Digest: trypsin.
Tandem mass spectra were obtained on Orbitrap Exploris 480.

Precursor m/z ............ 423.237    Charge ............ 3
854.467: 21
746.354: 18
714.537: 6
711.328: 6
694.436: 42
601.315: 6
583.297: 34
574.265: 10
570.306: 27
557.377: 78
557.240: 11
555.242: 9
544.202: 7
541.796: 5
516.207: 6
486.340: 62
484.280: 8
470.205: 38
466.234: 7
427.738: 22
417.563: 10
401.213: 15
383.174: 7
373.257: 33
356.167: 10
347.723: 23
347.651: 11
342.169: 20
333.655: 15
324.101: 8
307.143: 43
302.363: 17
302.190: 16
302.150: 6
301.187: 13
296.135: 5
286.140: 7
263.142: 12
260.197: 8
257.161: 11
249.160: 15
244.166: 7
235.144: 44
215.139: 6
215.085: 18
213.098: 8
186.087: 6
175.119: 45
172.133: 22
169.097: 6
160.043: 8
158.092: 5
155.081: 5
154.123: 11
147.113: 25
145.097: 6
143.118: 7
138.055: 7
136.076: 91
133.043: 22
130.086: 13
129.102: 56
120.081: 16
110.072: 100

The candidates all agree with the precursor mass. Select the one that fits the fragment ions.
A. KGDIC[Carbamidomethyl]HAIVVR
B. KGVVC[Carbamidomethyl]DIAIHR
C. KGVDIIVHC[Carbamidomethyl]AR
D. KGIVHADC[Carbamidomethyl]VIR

A
Tally of matched b and y ions: 14 for A, 3 for B, 3 for C and 3 for D.

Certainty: 0.99
What each peak is: {"imm H": 110.072, "imm C(cam)": 133.043, "y(1)-NH3+": 158.092, "b(2)-NH3+": 169.097, "y(1)+": 175.119, "y(2)-NH3+": 257.161, "int GDI": 286.140, "b(6)-NH3++": 347.651, "y(6)++": 347.723, "b(6)++": 356.167, "y(3)+": 373.257, "b(7)-NH3++": 383.174, "p-NH3+++": 417.563, "y(7)++": 427.738, "y(8)++": 484.280, "y(4)+": 486.340, "y(9)++": 541.796, "b(5)-NH3+": 557.240, "y(5)+": 557.377, "y(10)++": 570.306, "b(5)+": 574.265, "y(6)+": 694.436, "b(6)+": 711.328, "y(7)+": 854.467}